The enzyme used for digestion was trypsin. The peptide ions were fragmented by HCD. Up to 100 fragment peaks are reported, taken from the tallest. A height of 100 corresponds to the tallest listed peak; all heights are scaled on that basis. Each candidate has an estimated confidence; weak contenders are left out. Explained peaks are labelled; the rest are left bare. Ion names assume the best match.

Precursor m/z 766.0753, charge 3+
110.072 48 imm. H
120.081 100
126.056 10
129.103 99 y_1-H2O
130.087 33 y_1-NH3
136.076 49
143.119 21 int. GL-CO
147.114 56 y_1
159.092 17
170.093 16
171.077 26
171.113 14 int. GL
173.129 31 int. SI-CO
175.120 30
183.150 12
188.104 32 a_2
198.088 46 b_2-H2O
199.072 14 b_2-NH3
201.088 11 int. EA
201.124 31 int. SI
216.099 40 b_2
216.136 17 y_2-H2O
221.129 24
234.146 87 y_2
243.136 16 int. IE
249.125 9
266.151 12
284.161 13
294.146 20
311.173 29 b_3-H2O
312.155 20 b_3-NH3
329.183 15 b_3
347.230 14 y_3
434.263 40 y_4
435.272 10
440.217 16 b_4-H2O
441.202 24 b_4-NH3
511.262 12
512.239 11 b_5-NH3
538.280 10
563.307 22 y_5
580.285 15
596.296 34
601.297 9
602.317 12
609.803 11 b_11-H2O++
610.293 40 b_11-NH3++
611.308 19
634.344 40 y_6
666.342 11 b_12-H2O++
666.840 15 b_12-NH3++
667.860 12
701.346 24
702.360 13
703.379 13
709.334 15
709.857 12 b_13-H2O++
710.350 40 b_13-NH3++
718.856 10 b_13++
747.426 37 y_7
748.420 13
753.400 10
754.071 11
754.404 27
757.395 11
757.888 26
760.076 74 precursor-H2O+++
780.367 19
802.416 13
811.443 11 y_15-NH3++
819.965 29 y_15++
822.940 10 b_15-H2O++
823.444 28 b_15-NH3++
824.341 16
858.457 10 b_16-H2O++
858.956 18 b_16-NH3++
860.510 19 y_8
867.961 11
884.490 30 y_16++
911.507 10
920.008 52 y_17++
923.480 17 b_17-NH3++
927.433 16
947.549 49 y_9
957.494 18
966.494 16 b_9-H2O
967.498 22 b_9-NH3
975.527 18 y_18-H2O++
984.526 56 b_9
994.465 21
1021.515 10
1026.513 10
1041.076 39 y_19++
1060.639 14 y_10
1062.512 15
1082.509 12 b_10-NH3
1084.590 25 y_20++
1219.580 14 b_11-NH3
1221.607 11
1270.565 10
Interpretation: QSIEAEGLRDHLSLLAESLSK
Probability correct: 99%
Could also be: -
Chemical formula: C98H166N28O35
Matched intensity: 66%
Cleavages seen: 17 of 20
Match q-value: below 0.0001